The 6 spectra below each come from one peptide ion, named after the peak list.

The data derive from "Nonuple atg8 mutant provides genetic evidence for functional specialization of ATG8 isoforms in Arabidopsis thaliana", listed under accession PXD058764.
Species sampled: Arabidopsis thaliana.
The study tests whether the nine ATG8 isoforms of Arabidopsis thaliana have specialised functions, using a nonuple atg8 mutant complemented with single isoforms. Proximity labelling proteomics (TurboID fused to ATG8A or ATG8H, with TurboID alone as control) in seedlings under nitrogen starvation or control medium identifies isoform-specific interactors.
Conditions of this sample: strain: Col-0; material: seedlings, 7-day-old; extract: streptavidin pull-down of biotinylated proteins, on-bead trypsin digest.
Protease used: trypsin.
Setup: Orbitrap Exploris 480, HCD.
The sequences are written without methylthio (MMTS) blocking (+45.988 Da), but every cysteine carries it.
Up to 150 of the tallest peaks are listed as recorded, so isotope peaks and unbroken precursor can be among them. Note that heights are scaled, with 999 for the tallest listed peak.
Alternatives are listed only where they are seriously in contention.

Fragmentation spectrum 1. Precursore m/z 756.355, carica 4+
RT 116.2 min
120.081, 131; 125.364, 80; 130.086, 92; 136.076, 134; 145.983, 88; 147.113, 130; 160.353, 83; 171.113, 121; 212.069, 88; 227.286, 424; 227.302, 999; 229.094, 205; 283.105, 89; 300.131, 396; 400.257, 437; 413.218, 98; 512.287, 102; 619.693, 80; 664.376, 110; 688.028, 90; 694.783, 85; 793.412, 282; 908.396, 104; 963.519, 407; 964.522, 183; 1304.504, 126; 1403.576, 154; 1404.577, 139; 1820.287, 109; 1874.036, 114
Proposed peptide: NNAIVCNIGHFDNEIDMLGLETYPGVK (fairly high)
Modifications: only the fixed ones; Monoisotopic mass: 3021.4034 Da; Measured neutral mass: 3021.391 Da
Annotation:
y1 147.11
y4 400.26
y7 793.41
y9 963.52
b2 229.09
b3 300.13
b4 413.22
b5 512.29
b16^2 908.40
y1-NH3 130.09
b2-NH3 212.07
b3-NH3 283.11
int(IG) 171.11
immonium F 120.08
immonium Y 136.08
y9 isotope 964.52

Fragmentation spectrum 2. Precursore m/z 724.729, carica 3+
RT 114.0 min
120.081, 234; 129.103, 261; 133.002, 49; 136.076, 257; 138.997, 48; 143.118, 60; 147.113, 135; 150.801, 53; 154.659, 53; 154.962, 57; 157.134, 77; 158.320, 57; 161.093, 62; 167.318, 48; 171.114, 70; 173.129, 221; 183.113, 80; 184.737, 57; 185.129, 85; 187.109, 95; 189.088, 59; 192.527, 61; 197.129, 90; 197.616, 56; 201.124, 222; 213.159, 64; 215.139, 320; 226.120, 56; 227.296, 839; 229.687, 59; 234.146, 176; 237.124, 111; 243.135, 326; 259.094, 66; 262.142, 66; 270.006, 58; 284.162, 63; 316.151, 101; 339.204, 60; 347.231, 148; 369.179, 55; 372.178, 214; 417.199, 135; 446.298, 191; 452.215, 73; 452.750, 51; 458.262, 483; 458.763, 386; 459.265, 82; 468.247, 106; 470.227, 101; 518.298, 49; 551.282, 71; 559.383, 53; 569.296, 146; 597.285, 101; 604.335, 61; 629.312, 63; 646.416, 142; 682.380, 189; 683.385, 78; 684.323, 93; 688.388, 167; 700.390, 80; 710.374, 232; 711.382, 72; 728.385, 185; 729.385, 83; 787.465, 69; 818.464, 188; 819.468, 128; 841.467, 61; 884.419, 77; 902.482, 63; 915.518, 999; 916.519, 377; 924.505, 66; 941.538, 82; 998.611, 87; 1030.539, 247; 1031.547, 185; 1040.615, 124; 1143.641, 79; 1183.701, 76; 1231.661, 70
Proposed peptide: LEELGSVLTSLDPGDSIVISK (high)
Modifications: none; Monoisotopic mass: 2171.1573 Da; Measured neutral mass: 2171.165 Da
Annotation:
y1 147.11
y2 234.15
y3 347.23
y4 446.30
y5 559.38
y6 646.42
y8 818.46
y9 915.52
y9^2 458.26
y10 1030.54
b2 243.14
b3 372.18
b6 629.31
b7 728.39
b8 841.47
y1-H2O 129.10
b7-H2O 710.37
b9-H2O 924.51
a2 215.14
a7 700.39
int(LG-CO) 143.12
int(TS-CO) 161.09
int(LG) 171.11
int(SL-CO) 173.13
int(SL-H2O) 183.11
int(SV) 187.11
int(TS) 189.09
int(SL) 201.12
int(VL) 213.16
int(EE) 259.09
int(SLD) 316.15
int(TSLD) 417.20
int(PGDSI) 470.23
int(PGDSIV) 569.30
y9^2 isotope 458.76
y9^2 2nd isotope 459.27
b7-H2O isotope 711.38
b7 isotope 729.39
y8 isotope 819.47
y9 isotope 916.52
y10 isotope 1031.55

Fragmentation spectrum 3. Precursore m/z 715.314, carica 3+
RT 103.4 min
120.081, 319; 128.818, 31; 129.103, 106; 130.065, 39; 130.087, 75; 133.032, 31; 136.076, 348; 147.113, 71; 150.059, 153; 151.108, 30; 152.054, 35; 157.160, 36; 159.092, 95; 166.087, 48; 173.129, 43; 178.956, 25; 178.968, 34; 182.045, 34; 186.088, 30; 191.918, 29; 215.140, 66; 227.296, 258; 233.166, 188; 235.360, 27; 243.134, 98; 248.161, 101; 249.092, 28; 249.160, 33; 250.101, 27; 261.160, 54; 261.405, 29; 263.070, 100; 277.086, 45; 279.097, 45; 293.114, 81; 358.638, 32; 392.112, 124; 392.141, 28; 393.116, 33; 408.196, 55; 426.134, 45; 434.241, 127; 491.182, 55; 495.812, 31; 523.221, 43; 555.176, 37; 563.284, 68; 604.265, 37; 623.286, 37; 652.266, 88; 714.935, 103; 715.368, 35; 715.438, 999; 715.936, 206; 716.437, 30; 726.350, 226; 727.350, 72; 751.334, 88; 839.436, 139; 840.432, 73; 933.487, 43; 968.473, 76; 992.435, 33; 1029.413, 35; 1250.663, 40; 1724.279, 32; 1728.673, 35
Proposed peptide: FIM[+15.9949]DEVYDM[+15.9949]ELYEWTK (high)
Modifications: oxidation on M3 and oxidation on M9; Monoisotopic mass: 2142.9166 Da; Measured neutral mass: 2142.920 Da
Annotation:
y1 147.11
y2 248.16
y3 434.24
y4 563.28
y5 726.35
y6 839.44
y7 968.47
b2 261.16
b3 408.20
b4 523.22
b5 652.27
b6 751.33
y1-H2O 129.10
y1-NH3 130.09
a2 233.17
int(EL-CO) 215.14
int(EL) 243.13
int(M[+15.9949]E-CO) 249.09
int(M[+15.9949]D) 263.07
int(M[+15.9949]E) 277.09
int(YD) 279.10
int(YE) 293.11
int(M[+15.9949]DE) 392.11
int(YDM[+15.9949]) 426.13
int(M[+15.9949]DEV) 491.18
int(YDM[+15.9949]E) 555.18
immonium F 120.08
immonium Y 136.08
immonium W 159.09
int(M[+15.9949]DE) isotope 393.12
y5 isotope 727.35

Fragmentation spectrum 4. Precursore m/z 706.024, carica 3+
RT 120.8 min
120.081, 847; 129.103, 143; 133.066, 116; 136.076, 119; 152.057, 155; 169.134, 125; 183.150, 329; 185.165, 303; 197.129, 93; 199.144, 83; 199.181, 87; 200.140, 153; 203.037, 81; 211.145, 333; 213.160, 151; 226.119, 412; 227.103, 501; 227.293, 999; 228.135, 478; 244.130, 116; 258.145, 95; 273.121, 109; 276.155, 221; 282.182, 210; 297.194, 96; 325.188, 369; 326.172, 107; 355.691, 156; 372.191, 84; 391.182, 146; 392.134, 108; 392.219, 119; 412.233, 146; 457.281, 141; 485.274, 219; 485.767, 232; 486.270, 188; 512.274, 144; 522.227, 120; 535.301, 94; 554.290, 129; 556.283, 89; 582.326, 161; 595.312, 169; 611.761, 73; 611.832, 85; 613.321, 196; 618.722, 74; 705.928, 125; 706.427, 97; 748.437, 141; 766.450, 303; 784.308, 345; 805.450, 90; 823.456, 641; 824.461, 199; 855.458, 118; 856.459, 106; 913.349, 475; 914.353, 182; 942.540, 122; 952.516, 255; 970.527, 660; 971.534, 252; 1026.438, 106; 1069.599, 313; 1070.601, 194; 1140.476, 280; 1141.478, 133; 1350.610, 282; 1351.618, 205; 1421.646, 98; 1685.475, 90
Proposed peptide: VLSANPLAPLNIECLMDEK (high)
Modifications: only the fixed ones; Monoisotopic mass: 2115.0414 Da; Measured neutral mass: 2115.050 Da
Annotation:
y2 276.16
y3 391.18
y4 522.23
y6 784.31
y7 913.35
y8 1026.44
y9 1140.48
y11 1350.61
y12 1421.65
b2 213.16
b5 485.27
b6 582.33
b8 766.45
y1-H2O 129.10
y2-H2O 258.15
b3-H2O 282.18
b8-H2O 748.44
a2 185.17
a5 457.28
int(SAN) 273.12
int(NPL) 325.19
int(IEC) 392.13
y7 isotope 914.35
y9 isotope 1141.48
y11 isotope 1351.62

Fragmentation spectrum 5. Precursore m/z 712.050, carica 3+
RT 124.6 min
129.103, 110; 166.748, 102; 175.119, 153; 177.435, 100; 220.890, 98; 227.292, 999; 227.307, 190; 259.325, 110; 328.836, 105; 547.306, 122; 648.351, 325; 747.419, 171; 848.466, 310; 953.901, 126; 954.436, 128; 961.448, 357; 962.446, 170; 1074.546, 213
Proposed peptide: LRDGMTATDLVLTVTQMLR (fairly high)
Modifications: none; Monoisotopic mass: 2133.1286 Da; Species: Arabidopsis thaliana; Measured neutral mass: 2133.128 Da
Annotation:
y1 175.12
y4 547.31
y5 648.35
y6 747.42
y7 848.47
b9 961.45
b9 isotope 962.45

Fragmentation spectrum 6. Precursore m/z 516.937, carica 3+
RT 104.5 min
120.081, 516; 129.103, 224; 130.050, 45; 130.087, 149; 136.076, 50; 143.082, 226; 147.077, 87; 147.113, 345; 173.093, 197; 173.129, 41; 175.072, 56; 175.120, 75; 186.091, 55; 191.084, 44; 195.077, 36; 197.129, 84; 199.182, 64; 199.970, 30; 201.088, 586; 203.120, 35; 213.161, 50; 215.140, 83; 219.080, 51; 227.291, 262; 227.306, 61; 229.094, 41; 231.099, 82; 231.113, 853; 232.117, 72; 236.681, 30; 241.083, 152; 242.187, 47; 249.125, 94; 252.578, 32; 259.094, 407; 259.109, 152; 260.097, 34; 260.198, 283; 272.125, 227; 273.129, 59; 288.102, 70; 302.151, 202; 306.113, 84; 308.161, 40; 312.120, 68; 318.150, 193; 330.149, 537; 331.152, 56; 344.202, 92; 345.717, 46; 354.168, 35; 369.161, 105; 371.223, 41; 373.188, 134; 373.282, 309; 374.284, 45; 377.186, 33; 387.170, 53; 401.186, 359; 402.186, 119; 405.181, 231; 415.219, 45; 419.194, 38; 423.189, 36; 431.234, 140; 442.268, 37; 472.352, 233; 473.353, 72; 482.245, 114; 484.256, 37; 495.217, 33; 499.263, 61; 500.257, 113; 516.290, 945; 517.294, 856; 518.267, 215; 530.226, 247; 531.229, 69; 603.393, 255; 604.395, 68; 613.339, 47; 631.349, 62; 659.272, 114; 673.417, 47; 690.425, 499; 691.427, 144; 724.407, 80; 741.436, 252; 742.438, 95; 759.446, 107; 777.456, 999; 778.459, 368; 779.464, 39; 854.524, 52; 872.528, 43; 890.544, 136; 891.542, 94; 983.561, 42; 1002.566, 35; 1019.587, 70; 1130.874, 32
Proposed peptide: [-17.0265]-QFAAEEISSMVLIK (high)
Modifications: cyclisation to pyroglutamate on the N-terminus; Monoisotopic mass: 1547.7905 Da; Measured neutral mass: 1547.789 Da
Annotation:
y1 147.11
y2 260.20
y3 373.28
y4 472.35
y4^2 236.68
y5 603.39
y6 690.43
y6^2 345.72
y7 777.46
y8 890.54
y9 1019.59
b2 259.11
b3 330.15
b4 401.19
b5 530.23
b6 659.27
y1-H2O 129.10
y1-NH3 130.09
y2-H2O 242.19
y7-H2O 759.45
y8-H2O 872.53
y9-NH3 1002.57
a2 231.11
a3 302.15
a4 373.19
int(AA) 143.08
int(SS-CO) 147.08
int(AE-CO) 173.09
int(SS) 175.07
int(SM-CO) 191.08
int(AE) 201.09
int(VL) 213.16
int(SM) 219.08
int(EE-CO) 231.10
int(EE-H2O) 241.08
int(EE) 259.09
int(AAE) 272.13
int(SSM-H2O) 288.10
int(SSM) 306.11
int(SMV) 318.15
int(MVL) 344.20
int(SSMV) 405.18
int(FAAE) 419.19
int(SMVL) 431.23
immonium F 120.08
a2 isotope 232.12
int(EE) isotope 260.10
int(AAE) isotope 273.13
b3 isotope 331.15
y3 isotope 374.28
b4 isotope 402.19
y4 isotope 473.35
b5 isotope 531.23
y5 isotope 604.40
y6 isotope 691.43
y7 isotope 778.46
y7 2nd isotope 779.46
y8 isotope 891.54